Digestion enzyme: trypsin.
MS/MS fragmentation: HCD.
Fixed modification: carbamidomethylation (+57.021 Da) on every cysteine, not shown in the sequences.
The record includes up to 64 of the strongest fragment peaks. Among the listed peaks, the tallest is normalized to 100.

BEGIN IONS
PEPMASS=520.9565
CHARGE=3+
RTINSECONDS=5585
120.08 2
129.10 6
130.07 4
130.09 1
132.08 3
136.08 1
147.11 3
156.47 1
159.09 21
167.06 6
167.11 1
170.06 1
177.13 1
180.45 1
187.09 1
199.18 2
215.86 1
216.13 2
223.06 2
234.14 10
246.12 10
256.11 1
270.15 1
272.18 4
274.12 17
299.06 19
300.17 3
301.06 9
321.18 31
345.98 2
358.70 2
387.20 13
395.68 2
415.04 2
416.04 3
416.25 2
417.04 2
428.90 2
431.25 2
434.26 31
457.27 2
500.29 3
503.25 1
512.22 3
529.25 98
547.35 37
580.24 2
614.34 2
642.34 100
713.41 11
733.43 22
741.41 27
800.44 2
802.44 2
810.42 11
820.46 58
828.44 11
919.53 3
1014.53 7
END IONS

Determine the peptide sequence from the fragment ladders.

The precursor, m/z 520.9565 with charge state 3+, has neutral mass 1559.848 Da.

The y series is read from the C-terminus and starts from water plus a proton (19.018):
y1 147.11: +128.09 = K
y2 234.14: +87.03 = S
y3 321.18: +87.04 = S
y4 434.26: +113.08 = L/I
y5 547.35: +113.09 = L/I
y6 733.43: +186.08 = W
y7 820.46: +87.03 = S
y8 919.53: +99.07 = V
Going from the last y ion to the whole peptide (MH+): 641.32 = a stretch that the mass alone does not identify

b ladder, starting at 1.007 for a proton, read from the N-terminus:
b? 529.25: +528.24 = a stretch that the mass alone does not identify
b? 642.34: +113.09 = L/I
b? 741.41: +99.07 = V
b? 828.44: +87.03 = S
b? 1014.53: +186.09 = W

From these steps alone: <528.24>LVSWLLSSK. I and L are not distinguished.

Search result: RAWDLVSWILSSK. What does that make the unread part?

Gap 528.24 -> RAWD (528.244)
The peptide's calculated mass is 1559.846 Da.

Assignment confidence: 0.99
Fragment annotation:
- 129.10: y1-H2O
- 130.09: y1-NH3
- 147.11: y1
- 159.09: imm. W
- 216.13: y2-H2O
- 234.14: y2
- 246.12: SW-CO internal
- 256.11: SW-H2O internal
- 272.18: WI-CO internal
- 274.12: SW internal
- 300.17: WI internal
- 321.18: y3
- 358.70: y6-NH3^2+
- 387.20: SWI internal
- 416.25: y4-H2O
- 434.26: y4
- 500.29: SWIL internal
- 512.22: b4-NH3
- 529.25: b4
- 547.35: y5
- 614.34: a5
- 642.34: b5
- 713.41: a6
- 733.43: y6
- 741.41: b6
- 800.44: a7
- 802.44: y7-H2O
- 810.42: b7-H2O
- 820.46: y7
- 828.44: b7
- 919.53: y8
- 1014.53: b8